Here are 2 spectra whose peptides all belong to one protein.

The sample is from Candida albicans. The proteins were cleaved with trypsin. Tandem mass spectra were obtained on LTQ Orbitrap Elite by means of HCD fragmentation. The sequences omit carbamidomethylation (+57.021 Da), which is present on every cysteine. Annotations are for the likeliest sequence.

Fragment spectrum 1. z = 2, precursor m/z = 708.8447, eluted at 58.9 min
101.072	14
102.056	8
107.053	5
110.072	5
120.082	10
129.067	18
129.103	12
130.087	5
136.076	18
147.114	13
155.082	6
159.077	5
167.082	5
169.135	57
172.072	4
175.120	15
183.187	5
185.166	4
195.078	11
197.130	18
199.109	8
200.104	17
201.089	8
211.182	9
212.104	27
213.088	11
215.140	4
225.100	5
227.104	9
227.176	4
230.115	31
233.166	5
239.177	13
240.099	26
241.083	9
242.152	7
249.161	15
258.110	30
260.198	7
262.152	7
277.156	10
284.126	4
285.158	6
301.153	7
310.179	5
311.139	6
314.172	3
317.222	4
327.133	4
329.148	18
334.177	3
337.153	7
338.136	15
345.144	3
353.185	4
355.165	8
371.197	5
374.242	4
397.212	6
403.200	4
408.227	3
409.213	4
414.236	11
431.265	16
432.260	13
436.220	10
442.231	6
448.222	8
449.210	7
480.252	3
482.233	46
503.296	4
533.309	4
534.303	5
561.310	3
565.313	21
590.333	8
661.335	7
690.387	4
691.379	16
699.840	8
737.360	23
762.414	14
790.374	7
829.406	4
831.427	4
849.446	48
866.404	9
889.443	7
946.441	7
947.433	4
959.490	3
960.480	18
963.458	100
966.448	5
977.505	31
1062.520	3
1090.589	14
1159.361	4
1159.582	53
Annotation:
- y(1), 175.120
- y(4), 565.313
- y(7), 866.404
- y(8), 963.458
- y(8) 2+, 482.233
- y(9), 1062.520
- y(10), 1159.582
- b(2), 258.110
- b(3), 355.165
- b(2)-H2O, 240.099
- b(2)-NH3, 241.083
- b(3)-H2O, 337.153
- b(3)-NH3, 338.136
- b(4)-H2O, 436.220
- a(1), 101.072
- a(2), 230.115
- parent-H2O 2+, 699.840
- int. PEG, 284.126
- int. PVPEG, 480.252
- imm(E), 102.056
- imm(Y), 136.076
Likeliest peptide: QEPVPEGDYLNR
ID confidence: 0.99
Also possible: none

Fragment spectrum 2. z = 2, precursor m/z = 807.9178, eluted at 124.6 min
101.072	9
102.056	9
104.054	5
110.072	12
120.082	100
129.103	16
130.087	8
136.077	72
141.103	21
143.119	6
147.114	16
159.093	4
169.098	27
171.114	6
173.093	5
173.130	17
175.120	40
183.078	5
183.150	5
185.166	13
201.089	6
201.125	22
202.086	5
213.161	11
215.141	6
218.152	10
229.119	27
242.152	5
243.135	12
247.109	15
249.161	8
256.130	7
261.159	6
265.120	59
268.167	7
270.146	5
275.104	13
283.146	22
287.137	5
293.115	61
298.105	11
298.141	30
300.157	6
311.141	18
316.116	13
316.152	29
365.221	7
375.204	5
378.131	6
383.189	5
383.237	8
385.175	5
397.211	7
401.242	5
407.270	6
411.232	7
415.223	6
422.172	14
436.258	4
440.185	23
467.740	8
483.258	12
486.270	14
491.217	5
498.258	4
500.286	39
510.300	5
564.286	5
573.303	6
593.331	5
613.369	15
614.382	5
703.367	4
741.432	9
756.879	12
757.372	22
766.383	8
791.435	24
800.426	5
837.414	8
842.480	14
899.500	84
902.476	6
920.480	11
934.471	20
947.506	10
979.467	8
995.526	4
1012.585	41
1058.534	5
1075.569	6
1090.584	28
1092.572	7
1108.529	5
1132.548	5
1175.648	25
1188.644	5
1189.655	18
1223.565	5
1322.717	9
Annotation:
- y(1), 175.120
- y(4), 500.286
- y(5), 613.369
- y(6), 741.432
- y(7), 842.480
- y(8), 899.500
- y(9), 1012.585
- y(10), 1175.648
- y(11), 1322.717
- b(2), 293.115
- b(3), 440.185
- y(4)-NH3, 483.258
- b(2)-H2O, 275.104
- b(3)-H2O, 422.172
- a(1), 102.056
- a(2), 265.120
- int. LG-CO, 143.119
- int. LG, 171.114
- int. LD-CO, 201.125
- int. LD, 229.119
- int. QL, 242.152
- int. YF-CO, 283.146
- int. GTQ, 287.137
- int. YF, 311.141
- imm(Q), 101.072
- imm(F), 120.082
- imm(Y), 136.077
Likeliest peptide: EYFYLGTQLPLDR
ID confidence: 0.99
Also possible: none

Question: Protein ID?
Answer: 1,3-beta-glucan synthase (GSC1, A0A1D8PCT0).